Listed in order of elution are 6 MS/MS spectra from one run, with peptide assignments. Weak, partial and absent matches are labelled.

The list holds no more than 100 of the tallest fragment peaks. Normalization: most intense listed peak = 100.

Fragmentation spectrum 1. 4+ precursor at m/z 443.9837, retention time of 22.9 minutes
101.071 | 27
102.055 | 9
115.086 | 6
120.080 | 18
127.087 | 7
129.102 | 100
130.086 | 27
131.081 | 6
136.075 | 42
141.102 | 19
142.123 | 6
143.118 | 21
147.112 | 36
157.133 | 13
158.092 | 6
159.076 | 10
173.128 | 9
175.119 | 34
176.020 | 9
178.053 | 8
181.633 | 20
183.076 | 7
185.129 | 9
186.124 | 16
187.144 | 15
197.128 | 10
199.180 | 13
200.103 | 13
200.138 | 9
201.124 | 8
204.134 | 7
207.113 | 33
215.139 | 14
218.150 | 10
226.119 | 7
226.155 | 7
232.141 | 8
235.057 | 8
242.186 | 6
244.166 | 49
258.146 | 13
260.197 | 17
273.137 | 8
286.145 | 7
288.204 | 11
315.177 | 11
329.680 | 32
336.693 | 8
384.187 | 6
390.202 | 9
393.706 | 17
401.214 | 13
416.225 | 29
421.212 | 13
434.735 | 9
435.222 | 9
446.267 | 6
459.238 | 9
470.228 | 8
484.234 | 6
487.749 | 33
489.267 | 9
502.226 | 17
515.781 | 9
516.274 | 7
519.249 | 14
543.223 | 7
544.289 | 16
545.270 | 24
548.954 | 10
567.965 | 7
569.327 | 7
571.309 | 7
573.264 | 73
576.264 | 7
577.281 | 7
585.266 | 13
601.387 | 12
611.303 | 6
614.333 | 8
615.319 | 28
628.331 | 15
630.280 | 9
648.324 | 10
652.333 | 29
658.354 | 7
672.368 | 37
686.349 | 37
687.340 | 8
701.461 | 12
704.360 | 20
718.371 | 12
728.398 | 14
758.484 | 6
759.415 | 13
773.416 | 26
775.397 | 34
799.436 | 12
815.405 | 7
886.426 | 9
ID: ASREEILAQAKE(cam)NEK, 0.60 or ASREEILAQAK(cam)ENEK, 0.15 or something else, 0.25
The site of the modification is ambiguous.
Peaks accounted for (best match):
129.102 → y1-H2O
573.264 → b5
686.349 → b6
147.112 → y1
775.397 → y6
487.749 → y8++
130.086 → y1-NH3
101.071 → Q immonium
545.270 → a5
704.360 → y5
502.226 → SREE internal
544.289 → y9++
258.146 → y2-H2O
799.436 → b7
315.177 → b3
159.076 → b2
102.055 → E immonium
886.426 → y7-NH3
390.202 → y3
687.340 → y5-NH3
658.354 → a6
567.965 → y14+++
576.264 → y4
158.092 → b3++
131.081 → a2

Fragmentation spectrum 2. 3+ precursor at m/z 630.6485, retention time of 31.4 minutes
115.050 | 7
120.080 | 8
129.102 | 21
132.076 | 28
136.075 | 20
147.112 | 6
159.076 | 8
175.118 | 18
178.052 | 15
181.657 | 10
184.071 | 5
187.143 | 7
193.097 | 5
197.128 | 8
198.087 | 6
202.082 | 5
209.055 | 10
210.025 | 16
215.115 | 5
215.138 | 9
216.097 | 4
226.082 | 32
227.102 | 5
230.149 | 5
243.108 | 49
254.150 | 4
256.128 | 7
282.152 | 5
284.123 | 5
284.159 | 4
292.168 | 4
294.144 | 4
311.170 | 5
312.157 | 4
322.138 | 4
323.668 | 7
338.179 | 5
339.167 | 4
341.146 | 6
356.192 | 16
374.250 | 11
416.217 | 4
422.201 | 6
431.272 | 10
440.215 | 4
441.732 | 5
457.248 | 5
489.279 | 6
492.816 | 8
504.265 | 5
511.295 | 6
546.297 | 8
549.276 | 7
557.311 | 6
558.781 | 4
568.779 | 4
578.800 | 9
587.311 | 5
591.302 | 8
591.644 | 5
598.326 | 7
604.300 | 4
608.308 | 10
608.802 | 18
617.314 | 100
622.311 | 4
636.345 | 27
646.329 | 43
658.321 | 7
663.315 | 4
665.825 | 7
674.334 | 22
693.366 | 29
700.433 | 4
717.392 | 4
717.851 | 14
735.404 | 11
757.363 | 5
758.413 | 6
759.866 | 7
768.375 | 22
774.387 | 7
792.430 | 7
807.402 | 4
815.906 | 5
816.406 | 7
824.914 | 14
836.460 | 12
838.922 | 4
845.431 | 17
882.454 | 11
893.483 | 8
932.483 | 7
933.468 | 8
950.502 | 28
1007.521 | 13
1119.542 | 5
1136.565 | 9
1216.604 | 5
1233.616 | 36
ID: NQVAMNPQNTVFD(cam)AKR, 0.50 or NQVAMNPQNTVFDAK(cam)R, 0.15 or something else, 0.35
The site of the modification is ambiguous.
Peaks accounted for (best match):
243.108 → b2
226.082 → b2-NH3
693.366 → y5
175.118 → y1
1007.521 → y8
374.250 → y3
608.308 → y10-NH3++
546.297 → y4
893.483 → y7
120.080 → F immonium
792.430 → y6
816.406 → y14-NH3++ iso1
338.179 → y5-H2O++
215.115 → a2
504.265 → y8++
815.906 → y14-NH3++

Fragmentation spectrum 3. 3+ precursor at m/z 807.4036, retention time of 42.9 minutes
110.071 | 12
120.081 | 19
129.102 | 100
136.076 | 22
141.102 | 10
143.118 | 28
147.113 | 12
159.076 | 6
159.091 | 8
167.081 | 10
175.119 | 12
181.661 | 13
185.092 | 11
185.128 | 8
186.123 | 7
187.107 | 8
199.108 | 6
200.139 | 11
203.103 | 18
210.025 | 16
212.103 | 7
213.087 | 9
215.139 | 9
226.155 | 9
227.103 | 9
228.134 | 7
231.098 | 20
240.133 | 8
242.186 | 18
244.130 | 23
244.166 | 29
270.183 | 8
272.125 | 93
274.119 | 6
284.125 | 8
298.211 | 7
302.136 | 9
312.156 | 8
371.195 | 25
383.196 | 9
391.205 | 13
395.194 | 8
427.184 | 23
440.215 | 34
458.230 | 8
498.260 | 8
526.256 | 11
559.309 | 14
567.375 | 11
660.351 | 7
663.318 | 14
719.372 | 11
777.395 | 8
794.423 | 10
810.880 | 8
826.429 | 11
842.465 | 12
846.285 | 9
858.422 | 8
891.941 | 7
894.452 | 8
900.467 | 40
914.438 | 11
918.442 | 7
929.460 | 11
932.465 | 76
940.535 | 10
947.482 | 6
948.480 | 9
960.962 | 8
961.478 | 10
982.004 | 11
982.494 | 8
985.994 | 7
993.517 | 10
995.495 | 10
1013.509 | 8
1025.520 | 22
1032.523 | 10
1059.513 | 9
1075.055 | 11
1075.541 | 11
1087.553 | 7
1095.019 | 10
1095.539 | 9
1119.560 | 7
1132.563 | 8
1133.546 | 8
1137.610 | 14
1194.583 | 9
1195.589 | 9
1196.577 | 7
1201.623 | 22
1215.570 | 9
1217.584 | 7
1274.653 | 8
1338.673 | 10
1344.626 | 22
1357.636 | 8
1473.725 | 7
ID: (cam)-VDVSVPDVDVHGPDWNLKM(ox)PK, 0.60 or VD(cam)VSVPDVDVHGPDWNLKM(ox)PK, 0.20 or something else, 0.20
The site of the modification is ambiguous.
Peaks accounted for (best match):
129.102 → a1
272.125 → b2
932.465 → y16++
900.467 → y16-CH4SO++
440.215 → b4-H2O
244.166 → y2
371.195 → b3
427.184 → PDVD internal
244.130 → a2
1025.520 → y18++
1201.623 → y10
663.318 → PDVDVH internal
1137.610 → y10-CH4SO
391.205 → y3
110.071 → H immonium
147.113 → y1
982.004 → y17++
719.372 → y12++
1075.055 → y19++
826.429 → y14++
526.256 → PDVDV internal
993.517 → y18-CH4SO++
1338.673 → y11
794.423 → y14-CH4SO++
302.136 → DVS internal
226.155 → y2-H2O
159.091 → W immonium
458.230 → b4
284.125 → DVS-H2O internal
1132.563 → y20++
312.156 → VPD internal

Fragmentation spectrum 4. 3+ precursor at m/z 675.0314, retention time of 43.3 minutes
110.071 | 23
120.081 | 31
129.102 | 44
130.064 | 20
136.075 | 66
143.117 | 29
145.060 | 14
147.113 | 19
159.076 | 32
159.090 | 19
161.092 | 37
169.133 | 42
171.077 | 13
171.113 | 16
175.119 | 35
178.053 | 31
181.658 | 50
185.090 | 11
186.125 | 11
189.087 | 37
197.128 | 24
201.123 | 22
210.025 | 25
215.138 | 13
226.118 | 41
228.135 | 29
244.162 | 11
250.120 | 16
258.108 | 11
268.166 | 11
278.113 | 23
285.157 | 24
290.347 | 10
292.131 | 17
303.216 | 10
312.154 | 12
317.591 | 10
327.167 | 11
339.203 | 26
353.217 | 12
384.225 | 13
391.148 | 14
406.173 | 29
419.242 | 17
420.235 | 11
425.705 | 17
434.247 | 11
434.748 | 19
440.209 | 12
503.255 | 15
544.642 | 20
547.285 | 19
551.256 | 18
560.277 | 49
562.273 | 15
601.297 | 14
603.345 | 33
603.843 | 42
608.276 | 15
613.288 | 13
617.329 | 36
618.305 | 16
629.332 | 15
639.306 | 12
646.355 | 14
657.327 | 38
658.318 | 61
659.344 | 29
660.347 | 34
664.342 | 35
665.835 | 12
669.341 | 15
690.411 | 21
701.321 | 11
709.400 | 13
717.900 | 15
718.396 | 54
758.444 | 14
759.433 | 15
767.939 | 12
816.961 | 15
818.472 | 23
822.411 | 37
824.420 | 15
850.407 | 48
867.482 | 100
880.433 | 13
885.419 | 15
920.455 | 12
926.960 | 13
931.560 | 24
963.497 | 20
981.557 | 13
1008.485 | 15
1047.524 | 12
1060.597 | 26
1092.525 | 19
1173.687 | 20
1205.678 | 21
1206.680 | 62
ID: HGVQELE(cam)IELQSQLSKK, 0.35 or something else, 0.65
Peaks accounted for:
850.407 → b7
129.102 → y1-H2O
822.411 → b14-H2O++
664.342 → b6
1060.597 → y9
931.560 → y8
818.472 → y7
110.071 → H immonium
690.411 → y6
963.497 → b8
1173.687 → y10
1092.525 → b9
147.113 → y1
551.256 → b5
425.705 → b7++

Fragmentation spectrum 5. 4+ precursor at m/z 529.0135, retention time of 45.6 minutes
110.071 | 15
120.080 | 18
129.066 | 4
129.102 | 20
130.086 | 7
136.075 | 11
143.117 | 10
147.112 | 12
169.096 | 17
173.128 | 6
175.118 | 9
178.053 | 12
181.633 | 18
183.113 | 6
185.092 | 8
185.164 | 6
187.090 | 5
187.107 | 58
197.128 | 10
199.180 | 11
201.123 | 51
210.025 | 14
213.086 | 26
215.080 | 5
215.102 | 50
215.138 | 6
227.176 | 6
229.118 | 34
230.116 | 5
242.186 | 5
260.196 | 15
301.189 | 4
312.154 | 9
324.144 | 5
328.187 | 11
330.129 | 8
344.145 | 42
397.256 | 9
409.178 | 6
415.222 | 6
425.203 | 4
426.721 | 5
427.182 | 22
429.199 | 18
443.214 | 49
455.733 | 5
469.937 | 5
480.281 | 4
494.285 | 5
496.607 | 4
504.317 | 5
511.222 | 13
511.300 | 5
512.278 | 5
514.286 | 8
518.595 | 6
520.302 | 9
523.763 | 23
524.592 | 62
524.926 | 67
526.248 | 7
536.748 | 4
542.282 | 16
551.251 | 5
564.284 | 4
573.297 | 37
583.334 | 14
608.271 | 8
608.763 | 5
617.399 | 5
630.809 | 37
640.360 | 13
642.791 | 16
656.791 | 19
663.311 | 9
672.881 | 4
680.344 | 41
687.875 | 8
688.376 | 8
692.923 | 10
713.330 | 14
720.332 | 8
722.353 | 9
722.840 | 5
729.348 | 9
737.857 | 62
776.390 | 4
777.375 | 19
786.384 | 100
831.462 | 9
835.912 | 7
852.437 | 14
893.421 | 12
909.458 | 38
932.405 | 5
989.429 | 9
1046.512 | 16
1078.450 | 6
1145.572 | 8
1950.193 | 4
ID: VDIDVPDVDVHGPD(cam)WHLK, 0.65 or something else, 0.35
Peaks accounted for:
786.384 → y13++
524.926 → y13+++ iso1
524.592 → y13+++
737.857 → y12++
187.107 → a2
201.123 → DI-CO internal
215.102 → b2
443.214 → b4
344.145 → DID internal
680.344 → y11++
909.458 → y7
630.809 → y10++
573.297 → y9++
229.118 → DI internal
213.086 → PD internal
523.763 → y8++
427.182 → DVPD internal
129.102 → y1-H2O
777.375 → y13-H2O++
429.199 → DVDV internal
1046.512 → y8
542.282 → b5
110.071 → H immonium
260.196 → y2
583.334 → y4
852.437 → y6
147.112 → y1
328.187 → b3
197.128 → VP internal
729.348 → y12-NH3++
312.154 → DVP internal
397.256 → y3
663.311 → PDVDVH internal
514.286 → a5
330.129 → DVD internal
185.092 → PD-CO internal
835.912 → y14++
526.248 → PDVDV internal
130.086 → y1-NH3
415.222 → a4
242.186 → y2-H2O
324.144 → WH internal
426.721 → y6++
425.203 → b4-H2O

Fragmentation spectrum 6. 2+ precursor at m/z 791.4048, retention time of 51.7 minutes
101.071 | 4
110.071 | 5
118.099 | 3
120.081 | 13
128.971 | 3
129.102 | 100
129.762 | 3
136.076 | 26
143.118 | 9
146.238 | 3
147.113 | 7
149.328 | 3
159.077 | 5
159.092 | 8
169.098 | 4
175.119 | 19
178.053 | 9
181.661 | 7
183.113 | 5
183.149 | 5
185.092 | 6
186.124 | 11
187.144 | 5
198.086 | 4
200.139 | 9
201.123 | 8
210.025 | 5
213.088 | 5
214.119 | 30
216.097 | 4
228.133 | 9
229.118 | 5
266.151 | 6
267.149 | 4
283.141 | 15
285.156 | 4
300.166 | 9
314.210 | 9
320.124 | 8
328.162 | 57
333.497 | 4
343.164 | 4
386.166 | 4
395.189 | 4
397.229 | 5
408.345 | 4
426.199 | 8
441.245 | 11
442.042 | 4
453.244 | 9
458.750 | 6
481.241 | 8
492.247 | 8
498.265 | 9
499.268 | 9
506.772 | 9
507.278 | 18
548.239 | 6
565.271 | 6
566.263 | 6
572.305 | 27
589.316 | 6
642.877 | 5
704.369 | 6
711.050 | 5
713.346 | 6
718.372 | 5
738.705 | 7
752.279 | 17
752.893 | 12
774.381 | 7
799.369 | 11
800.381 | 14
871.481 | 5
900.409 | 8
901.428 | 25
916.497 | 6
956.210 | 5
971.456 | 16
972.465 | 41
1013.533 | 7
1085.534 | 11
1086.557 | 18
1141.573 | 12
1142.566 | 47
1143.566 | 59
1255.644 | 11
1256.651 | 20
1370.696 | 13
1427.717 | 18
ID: (cam)-VGNLGLATSFFNER, 0.70 or something else, 0.30
Peaks accounted for:
129.102 → a1
328.162 → b3
214.119 → b2
175.119 → y1
971.456 → y8
120.081 → F immonium
1141.573 → y10
441.245 → b4
799.369 → y6
186.124 → a2
300.166 → a3
498.265 → b5
900.409 → y7
481.241 → b5-NH3
548.239 → y4-NH3
565.271 → y4
285.156 → GNL internal

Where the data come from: Material from Mus musculus was analysed. The sample: material: keratinocytes; genotype: Cre-inducible TurboID-MAP3K1 transgenic. Digestion protease: trypsin. The mass spectrometer used was Orbitrap Eclipse, with HCD as the fragmentation method.